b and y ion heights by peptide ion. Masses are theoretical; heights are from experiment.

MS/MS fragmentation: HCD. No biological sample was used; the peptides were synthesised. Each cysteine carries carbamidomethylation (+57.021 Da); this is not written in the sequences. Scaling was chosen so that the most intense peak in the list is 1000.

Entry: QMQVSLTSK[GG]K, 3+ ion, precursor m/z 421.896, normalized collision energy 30
147.113 / 130 (y1); 260.106 / 150 (b2); 289.169 / 60 (y4^2); 345.711 / 20 (y5^2);
388.165 / 230 (b3); 389.251 / 250 (y2); 476.283 / 520 (y3); 487.233 / 110 (b4);
574.265 / 100 (b5); 577.330 / 1000 (y4); 687.349 / 20 (b6); 690.414 / 200 (y5);
777.446 / 160 (y6); 876.515 / 10 (y7)

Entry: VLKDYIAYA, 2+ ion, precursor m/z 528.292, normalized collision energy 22
213.160 / 90 (b2); 253.118 / 560 (y2); 324.155 / 80 (y3); 402.237 / 90 (b7^2);
437.239 / 20 (y4); 456.282 / 10 (b4); 483.768 / 160 (b8^2); 619.345 / 30 (b5);
732.429 / 190 (b6); 803.466 / 1000 (b7); 843.425 / 230 (y7); 956.509 / 50 (y8);
966.529 / 90 (b8)

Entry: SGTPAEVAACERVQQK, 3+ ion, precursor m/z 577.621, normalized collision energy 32
145.061 / 90 (b2); 147.113 / 120 (y1); 246.108 / 200 (b3); 275.171 / 60 (y2);
329.703 / 20 (y5^2); 403.230 / 20 (y3); 474.240 / 30 (y7^2); 502.298 / 20 (y4);
509.759 / 110 (y8^2); 545.277 / 320 (y9^2); 594.811 / 350 (y10^2); 642.309 / 20 (b7);
658.399 / 40 (y5); 659.333 / 590 (y11^2); 694.851 / 660 (y12^2); 743.378 / 1000 (y13^2);
787.442 / 50 (y6); 793.901 / 20 (y14^2); 822.412 / 30 (y15^2); 947.473 / 90 (y7);
1018.510 / 160 (y8); 1089.547 / 190 (y9); 1188.615 / 60 (y10); 1317.658 / 30 (y11);
1388.695 / 20 (y12)

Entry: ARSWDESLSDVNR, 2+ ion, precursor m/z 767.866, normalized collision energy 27
388.230 / 1000 (y3); 616.284 / 1000 (b5); 919.448 / 1000 (y8); 1147.501 / 1000 (b10)

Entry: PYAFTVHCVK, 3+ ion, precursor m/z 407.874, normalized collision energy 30
136.075 / 890 (imm. Y); 147.113 / 230 (y1); 246.181 / 70 (y2); 261.123 / 300 (b2);
272.139 / 310 (y4^2); 321.673 / 80 (y5^2); 332.160 / 370 (b3); 372.197 / 190 (y6^2);
406.212 / 590 (y3); 408.706 / 20 (b7^2); 445.731 / 400 (y7^2); 479.229 / 110 (b4);
481.250 / 240 (y8^2); 488.721 / 50 (b8^2); 543.271 / 1000 (y4); 562.781 / 90 (y9^2);
580.277 / 40 (b5); 642.339 / 400 (y5); 743.387 / 670 (y6); 816.404 / 20 (b7);
890.455 / 380 (y7); 961.492 / 170 (y8)

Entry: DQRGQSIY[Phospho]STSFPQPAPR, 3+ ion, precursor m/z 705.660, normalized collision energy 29
175.119 / 10 (y1); 220.634 / 20 (y4^2); 272.172 / 70 (y2); 333.190 / 260 (y6^2);
336.657 / 10 (b6^2); 343.209 / 20 (y3); 400.194 / 30 (b3); 406.724 / 50 (y7^2);
440.262 / 500 (y4); 514.714 / 90 (b8^2); 558.229 / 30 (b9^2); 568.320 / 60 (y5);
585.274 / 90 (b5); 665.373 / 1000 (y6); 672.306 / 80 (b6); 785.390 / 240 (b7);
812.441 / 150 (y7); 899.473 / 160 (y8); 1000.521 / 30 (y9); 1028.420 / 70 (b8);
1087.553 / 60 (y10); 1115.452 / 20 (b9); 1303.531 / 20 (b11); 1330.583 / 30 (y11);
1450.600 / 40 (b12)

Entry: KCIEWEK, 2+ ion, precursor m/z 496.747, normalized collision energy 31
147.113 / 447 (y1); 276.155 / 176 (y2); 289.133 / 94 (b2); 402.217 / 59 (b3);
432.700 / 59 (y6^2); 462.235 / 412 (y3); 531.260 / 176 (b4); 591.277 / 247 (y4);
704.361 / 400 (y5); 717.339 / 188 (b5); 846.381 / 200 (b6); 864.392 / 1000 (y6)

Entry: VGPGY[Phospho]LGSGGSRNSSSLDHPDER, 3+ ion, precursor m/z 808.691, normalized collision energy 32
157.097 / 61 (b2); 175.119 / 121 (y1); 304.162 / 697 (y2); 311.171 / 30 (b4);
327.154 / 61 (y5^2); 516.241 / 242 (y4); 554.201 / 151 (b5); 653.300 / 788 (y5);
667.285 / 61 (b6); 750.345 / 61 (y13^2); 768.327 / 91 (y6); 778.856 / 61 (y14^2);
807.367 / 182 (y15^2); 850.883 / 182 (y16^2); 879.393 / 1000 (y17^2); 881.411 / 30 (y7);
886.386 / 91 (b18^2); 935.936 / 788 (y18^2); 954.915 / 30 (b19^2); 968.443 / 61 (y8);
1055.475 / 30 (y9); 1057.450 / 182 (y19^2); 1060.955 / 151 (b21^2); 1085.961 / 394 (y20^2);
1125.477 / 30 (b22^2); 1134.487 / 121 (y21^2); 1162.998 / 121 (y22^2)

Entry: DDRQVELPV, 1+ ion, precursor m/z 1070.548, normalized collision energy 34
215.139 / 370 (y2); 231.061 / 40 (b2); 328.223 / 60 (y3); 387.162 / 460 (b3);
515.221 / 150 (b4); 614.289 / 100 (b5); 743.332 / 910 (b6); 840.494 / 920 (y7);
856.416 / 480 (b7); 953.469 / 60 (b8); 955.521 / 1000 (y8)

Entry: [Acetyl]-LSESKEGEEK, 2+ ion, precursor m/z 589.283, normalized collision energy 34
147.113 / 490 (y1); 243.134 / 290 (b2); 276.155 / 330 (y2); 360.182 / 20 (y6^2);
372.177 / 100 (b3); 387.187 / 50 (b7^2); 403.698 / 280 (y7^2); 459.209 / 280 (b4);
462.219 / 370 (y4); 468.219 / 100 (y8^2); 511.735 / 1000 (y9^2); 591.262 / 430 (y5);
716.346 / 90 (b6); 719.357 / 260 (y6); 773.368 / 30 (b7); 806.389 / 810 (y7);
902.410 / 90 (b8); 935.432 / 340 (y8); 1022.464 / 860 (y9); 1031.453 / 50 (b9)